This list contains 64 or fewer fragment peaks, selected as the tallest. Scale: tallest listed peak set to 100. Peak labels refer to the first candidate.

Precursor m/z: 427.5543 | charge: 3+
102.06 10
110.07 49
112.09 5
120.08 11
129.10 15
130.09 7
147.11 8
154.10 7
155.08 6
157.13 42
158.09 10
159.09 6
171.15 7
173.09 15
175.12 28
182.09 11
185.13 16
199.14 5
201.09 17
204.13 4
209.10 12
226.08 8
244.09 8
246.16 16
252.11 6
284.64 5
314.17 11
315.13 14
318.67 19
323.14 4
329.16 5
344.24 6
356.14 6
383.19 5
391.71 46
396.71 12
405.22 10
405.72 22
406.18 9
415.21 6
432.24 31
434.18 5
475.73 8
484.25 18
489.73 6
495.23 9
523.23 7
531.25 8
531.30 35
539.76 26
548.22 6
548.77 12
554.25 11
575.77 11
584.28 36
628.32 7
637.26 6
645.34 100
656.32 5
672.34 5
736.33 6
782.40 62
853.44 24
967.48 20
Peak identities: y_1 (175.12); y_2 (246.16); y_3 (432.24); y_4 (531.30); y_5 (645.34); y_6 (782.40); y_6++ (391.71); y_7 (853.44); y_8 (967.48); y_8++ (484.25); y_9++ (548.77); y_10++ (584.28); b_2 (185.13); b_3 (314.17); y_1-NH3 (158.09); y_3-NH3 (415.21); y_5-NH3 (628.32); y_6-NH3++ (383.19); y_8-NH3++ (475.73); y_9-H2O++ (539.76); y_10-NH3++ (575.77); a_2 (157.13); int AE-CO (173.09); int AE (201.09); int AH (209.10); int EN-H2O (226.08); int EN (244.09); int HN (252.11); int AEN (315.13); int NAH (323.14); imm E (102.06); imm H (110.07); imm R-NH3 (112.09); imm W (159.09)
Possible sequences:
- LAENAHNVWAR 0.99
Molecular formula: C56H85N19O16
Calculated monoisotopic mass: 1279.6422 Da
Mass error: -0.9 ppm
Bond coverage: 10 of 10
Protein: Ryanodine receptor 2 (RYR2, Q92736)
Location: 999-1009
Species: Homo sapiens
Residues whose order the peaks leave open: none

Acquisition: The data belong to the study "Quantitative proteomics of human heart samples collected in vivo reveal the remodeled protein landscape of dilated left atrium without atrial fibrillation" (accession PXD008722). Sample origin: Homo sapiens. The sample: material: right atrium biopsy; clinical group: mitral valve regurgitation; fraction: 2. Digestion: trypsin. Acquisition details: instrument Q Exactive, fragmentation HCD.